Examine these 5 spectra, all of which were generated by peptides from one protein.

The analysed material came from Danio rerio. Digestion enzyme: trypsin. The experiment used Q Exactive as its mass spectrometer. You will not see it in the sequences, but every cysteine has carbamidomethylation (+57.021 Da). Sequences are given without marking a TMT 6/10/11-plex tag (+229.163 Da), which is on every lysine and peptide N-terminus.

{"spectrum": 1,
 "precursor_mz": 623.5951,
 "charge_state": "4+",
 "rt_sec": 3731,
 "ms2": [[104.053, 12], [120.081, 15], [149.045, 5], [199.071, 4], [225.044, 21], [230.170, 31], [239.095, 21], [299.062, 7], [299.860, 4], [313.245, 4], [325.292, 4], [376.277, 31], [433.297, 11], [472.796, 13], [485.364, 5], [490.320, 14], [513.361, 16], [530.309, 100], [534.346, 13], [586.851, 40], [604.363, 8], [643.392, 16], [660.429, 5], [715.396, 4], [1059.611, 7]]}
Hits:
  KLEDDILIMDDQNNK (99%)
Fragment ions:
M immonium	104.053
whole tag	230.170
y1	376.277
b4++	472.796
y2	490.320
b5++	530.309
b6++	586.851
y3	604.363
b7++	643.392
y4-NH3	715.396
b5	1059.611

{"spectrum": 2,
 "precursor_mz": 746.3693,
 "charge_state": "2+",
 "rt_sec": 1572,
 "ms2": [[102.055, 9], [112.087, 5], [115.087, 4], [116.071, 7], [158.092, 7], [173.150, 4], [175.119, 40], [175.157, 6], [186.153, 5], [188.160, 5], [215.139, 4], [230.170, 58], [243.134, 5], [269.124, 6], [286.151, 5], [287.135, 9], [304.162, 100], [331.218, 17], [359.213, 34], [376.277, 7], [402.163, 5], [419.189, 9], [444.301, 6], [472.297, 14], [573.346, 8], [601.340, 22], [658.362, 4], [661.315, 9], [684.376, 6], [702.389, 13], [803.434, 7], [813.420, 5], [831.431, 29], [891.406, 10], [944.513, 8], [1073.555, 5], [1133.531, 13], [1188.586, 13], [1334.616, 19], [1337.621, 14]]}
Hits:
  ELETELEDER (99%)
Fragment ions:
E immonium	102.055
R-NH3 immonium	112.087
y1-NH3	158.092
y1	175.119
int(LE-CO)	215.139
whole tag	230.170
int(LE)	243.134
y2-H2O	286.151
y2-NH3	287.135
y2	304.162
a1	331.218
b1	359.213
y3-NH3	402.163
y3	419.189
a2	444.301
b2	472.297
a3	573.346
b3	601.340
y5	661.315
b4-H2O	684.376
b4	702.389
a5	803.434
b5-H2O	813.420
b5	831.431
y7	891.406
b6	944.513
b7	1073.555
y9	1133.531
b8	1188.586

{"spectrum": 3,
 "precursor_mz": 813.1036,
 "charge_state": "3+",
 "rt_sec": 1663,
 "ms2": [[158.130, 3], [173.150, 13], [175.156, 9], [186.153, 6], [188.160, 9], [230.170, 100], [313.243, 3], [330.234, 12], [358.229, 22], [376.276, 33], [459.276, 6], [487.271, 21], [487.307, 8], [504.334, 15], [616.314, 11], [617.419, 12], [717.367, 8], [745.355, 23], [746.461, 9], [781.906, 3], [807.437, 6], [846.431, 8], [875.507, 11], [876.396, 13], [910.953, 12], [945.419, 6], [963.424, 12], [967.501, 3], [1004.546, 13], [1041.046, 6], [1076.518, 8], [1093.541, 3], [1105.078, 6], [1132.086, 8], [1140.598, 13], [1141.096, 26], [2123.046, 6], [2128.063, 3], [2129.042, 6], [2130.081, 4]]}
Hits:
  QEEEMSLKEEELQK (99%)
Fragment ions:
whole tag	230.170
a1	330.234
b1	358.229
y1	376.276
a2	459.276
b2	487.271
y2-NH3	487.307
y2	504.334
b3	616.314
y3	617.419
b4	745.355
y4	746.461
b9++	781.906
parent-NH3+++	807.437
b10++	846.431
y5	875.507
b5	876.396
b11++	910.953
b6-H2O	945.419
b6	963.424
b12++	967.501
y6	1004.546
b7	1076.518

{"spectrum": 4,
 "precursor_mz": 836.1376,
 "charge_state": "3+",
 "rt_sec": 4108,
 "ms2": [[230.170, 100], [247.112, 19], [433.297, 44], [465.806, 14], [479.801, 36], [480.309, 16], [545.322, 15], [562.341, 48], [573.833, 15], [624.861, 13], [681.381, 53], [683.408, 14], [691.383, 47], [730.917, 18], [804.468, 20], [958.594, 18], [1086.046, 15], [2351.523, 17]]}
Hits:
  KLEEMTGNVELLEEGK (99%)
Fragment ions:
whole tag	230.170
y2	433.297
b4++	479.801
b5++	545.322
y3	562.341
b8++	681.381
y4	691.383
b9++	730.917
y5	804.468
b4	958.594

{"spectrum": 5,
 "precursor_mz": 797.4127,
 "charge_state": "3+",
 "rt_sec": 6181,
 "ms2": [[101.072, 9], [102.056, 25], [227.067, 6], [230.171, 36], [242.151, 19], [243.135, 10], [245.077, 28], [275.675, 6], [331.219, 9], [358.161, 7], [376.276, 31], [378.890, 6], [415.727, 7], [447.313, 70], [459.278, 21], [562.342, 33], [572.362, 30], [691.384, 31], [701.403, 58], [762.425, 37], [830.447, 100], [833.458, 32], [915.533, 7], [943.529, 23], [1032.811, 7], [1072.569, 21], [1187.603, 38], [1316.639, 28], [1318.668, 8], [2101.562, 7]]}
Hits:
  TQLEELEDELQAAEDAK (99%)
Fragment ions:
Q immonium	101.072
E immonium	102.056
int(ED-H2O)	227.067
whole tag	230.171
int(QL)	242.151
int(LE)	243.135
int(ED)	245.077
b1	331.219
int(LED)	358.161
y1	376.276
y2	447.313
b2	459.278
y3	562.342
b3	572.362
y4	691.384
b4	701.403
y5	762.425
b5	830.447
y6	833.458
a6	915.533
b6	943.529
b7	1072.569
b8	1187.603
b9	1316.639
y10	1318.668

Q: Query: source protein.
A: Myosin-11a isoform X1 (myh11a, A0A8M9QFE6).